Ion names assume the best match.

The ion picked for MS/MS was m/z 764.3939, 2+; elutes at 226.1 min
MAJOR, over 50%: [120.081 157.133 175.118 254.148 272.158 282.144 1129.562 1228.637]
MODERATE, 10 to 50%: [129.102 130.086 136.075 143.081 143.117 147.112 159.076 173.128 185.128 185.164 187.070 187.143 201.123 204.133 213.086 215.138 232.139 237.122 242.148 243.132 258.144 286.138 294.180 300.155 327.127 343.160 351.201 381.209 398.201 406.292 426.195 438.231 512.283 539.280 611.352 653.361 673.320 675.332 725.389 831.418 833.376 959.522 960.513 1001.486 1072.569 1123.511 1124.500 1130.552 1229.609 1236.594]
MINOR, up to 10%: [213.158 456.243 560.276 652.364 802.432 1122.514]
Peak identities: y_1+ at 147.11; y_2+ at 204.13; y_3+ at 351.20; y_5+ at 611.35; y_10+ at 1129.56; y_11+ at 1228.64; b_2+ at 300.16; b_4+ at 456.24; y_1-H2O+ at 129.10; y_1-NH3+ at 130.09; b_2-H2O+ at 282.14; b_3-H2O+ at 381.21; b_4-H2O+ at 438.23; a_1+ at 159.08; a_2+ at 272.16; imm. F at 120.08
Top candidate: E(cam)LVGAENFFLFGK (possible) or (cam)-ELVGAENFFLFGK (unlikely)

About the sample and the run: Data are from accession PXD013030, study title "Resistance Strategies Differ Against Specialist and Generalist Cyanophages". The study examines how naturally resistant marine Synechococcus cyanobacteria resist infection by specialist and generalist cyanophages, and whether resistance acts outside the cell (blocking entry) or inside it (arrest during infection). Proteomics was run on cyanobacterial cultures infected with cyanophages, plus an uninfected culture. Recorded for this sample: organism: Synechococcus; treatment: cyanophage infection. The protease here was trypsin. Instrument and fragmentation method: Q Exactive, HCD.